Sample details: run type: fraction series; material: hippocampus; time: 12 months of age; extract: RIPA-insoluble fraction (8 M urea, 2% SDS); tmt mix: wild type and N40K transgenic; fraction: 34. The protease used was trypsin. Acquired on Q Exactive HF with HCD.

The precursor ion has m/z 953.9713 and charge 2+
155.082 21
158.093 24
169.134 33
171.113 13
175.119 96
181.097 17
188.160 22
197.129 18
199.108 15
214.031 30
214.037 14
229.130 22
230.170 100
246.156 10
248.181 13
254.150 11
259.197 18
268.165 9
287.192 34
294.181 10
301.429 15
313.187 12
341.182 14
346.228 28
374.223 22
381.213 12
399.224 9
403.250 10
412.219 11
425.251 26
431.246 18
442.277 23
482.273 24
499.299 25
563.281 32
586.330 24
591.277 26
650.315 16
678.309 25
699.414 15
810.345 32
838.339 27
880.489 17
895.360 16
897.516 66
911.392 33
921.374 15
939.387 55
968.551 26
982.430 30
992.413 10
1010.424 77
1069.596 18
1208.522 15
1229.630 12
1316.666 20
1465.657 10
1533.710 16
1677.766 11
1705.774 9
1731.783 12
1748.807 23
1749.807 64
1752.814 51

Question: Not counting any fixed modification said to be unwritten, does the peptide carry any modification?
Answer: Yes, modified as follows: a TMT 6/10/11-plex tag on the N-terminus, carbamidomethylation on C4 and carbamidomethylation on C6.

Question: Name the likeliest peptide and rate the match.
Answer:
  [+229.1629]-GSGC[+57.0215]SC[+57.0215]TAPTLSGPVAR 99%

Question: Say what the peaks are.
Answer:
  175.12 y1
  246.16 y2
  442.28 y4
  499.30 y5
  586.33 y6
  699.41 y7
  897.52 y9
  968.55 y10
  1069.60 y11
  1229.63 y12
  1316.67 y13
  1533.71 y15
  287.19 b1
  374.22 b2
  431.25 b3
  591.28 b4
  678.31 b5
  838.34 b6
  939.39 b7
  1010.42 b8
  1208.52 b10
  1465.66 b13
  158.09 y1-NH3
  229.13 y2-NH3
  425.25 y4-NH3
  482.27 y5-NH3
  880.49 y9-NH3
  650.32 y13-NH3++
  921.37 b7-H2O
  992.41 b8-H2O
  259.20 a1
  346.23 a2
  403.25 a3
  563.28 a4
  810.35 a6
  911.39 a7
  982.43 a8
  155.08 internal GP
  169.13 internal PV-CO
  171.11 internal VA
  181.10 internal PT-H2O
  197.13 internal PV
  199.11 internal PT
  254.15 internal GPV
  268.17 internal PVA
  341.18 internal SGPV
  399.22 internal PTLS
  230.17 intact tag

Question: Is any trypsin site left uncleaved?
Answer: Missed cleavages: none.

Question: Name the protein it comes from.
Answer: Brefeldin A-inhibited guanine nucleotide-exchange protein 3 (Arfgef3, Q3UGY8), residues 304 to 320.

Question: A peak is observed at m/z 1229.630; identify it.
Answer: mz=1229.630; ion=y12; description=the last 12 residues (CTAPTLSGPVAR), charge 1+

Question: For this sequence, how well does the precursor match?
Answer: The calculated m/z equals 953.9693; accordingly, the error equals +2.1 ppm.